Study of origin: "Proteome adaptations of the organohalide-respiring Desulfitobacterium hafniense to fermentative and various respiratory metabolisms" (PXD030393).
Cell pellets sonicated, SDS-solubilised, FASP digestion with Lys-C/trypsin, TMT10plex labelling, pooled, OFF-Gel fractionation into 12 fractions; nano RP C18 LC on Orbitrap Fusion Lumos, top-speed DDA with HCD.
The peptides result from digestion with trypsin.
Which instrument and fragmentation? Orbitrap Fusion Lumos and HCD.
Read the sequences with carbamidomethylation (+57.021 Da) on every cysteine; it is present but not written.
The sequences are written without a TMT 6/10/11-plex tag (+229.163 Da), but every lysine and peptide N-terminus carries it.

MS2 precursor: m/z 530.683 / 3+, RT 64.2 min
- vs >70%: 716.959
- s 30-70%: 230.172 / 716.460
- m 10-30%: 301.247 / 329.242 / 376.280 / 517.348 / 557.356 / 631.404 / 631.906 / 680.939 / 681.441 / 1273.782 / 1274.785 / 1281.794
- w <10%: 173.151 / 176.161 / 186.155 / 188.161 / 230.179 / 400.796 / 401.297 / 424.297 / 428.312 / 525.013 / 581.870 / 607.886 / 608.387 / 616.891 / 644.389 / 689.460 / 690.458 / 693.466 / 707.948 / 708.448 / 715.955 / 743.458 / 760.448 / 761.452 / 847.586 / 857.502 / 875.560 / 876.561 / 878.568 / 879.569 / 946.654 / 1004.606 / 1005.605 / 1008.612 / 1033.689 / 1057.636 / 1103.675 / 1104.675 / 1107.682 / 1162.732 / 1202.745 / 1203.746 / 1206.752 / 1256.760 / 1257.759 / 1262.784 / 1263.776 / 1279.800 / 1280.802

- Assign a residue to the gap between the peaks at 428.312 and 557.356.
  The spacing of 129.044 matches glutamate (E), whose residue mass is 129.043.

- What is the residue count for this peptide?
  It contains 8 residues.

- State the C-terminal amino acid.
  Lysine [K].

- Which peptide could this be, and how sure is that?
  VVESVNKK
Match confidence: 0.99
Could also be: none

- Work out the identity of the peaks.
  m/z 230.172: intact tag
m/z 631.906: y7++ isotope
m/z 631.404: y7++
m/z 329.242: b1+
m/z 301.247: a1+
m/z 517.348: y5++
m/z 557.356: b3+
m/z 376.280: y1+
m/z 581.870: y6++
m/z 644.389: b4+
m/z 428.312: b2+
m/z 847.586: y3+
m/z 743.458: b5+
m/z 525.013: parent-NH3+++
m/z 1033.689: y5+
m/z 857.502: b6+
m/z 424.297: y3++
m/z 1162.732: y6+
m/z 608.387: b7++ isotope
m/z 607.886: b7++
m/z 946.654: y4+

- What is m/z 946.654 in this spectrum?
  The peak at m/z 946.654 is the ion y4+, which here means the last 4 residues (VNKK), charge 1+.

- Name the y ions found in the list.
  y1, y3, y4, y5, y6 and y7.

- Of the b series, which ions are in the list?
  b1, b2, b3, b4, b5, b6 and b7.